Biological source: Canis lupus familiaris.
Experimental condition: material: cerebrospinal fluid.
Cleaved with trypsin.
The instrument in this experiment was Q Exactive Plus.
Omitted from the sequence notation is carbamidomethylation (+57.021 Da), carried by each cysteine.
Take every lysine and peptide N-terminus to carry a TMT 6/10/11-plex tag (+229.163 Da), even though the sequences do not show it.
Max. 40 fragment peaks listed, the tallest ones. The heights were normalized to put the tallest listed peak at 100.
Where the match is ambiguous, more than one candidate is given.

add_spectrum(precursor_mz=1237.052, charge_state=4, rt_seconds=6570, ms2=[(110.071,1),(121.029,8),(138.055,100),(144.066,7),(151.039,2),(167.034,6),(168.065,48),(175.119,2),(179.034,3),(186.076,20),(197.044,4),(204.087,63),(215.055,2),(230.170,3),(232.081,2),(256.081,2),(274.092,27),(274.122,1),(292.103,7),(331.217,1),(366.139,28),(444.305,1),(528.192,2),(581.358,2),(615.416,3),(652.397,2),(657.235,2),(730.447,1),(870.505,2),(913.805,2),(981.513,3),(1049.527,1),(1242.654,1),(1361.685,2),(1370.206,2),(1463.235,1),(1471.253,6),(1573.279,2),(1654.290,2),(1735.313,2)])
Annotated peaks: no assignments
Best candidate: none found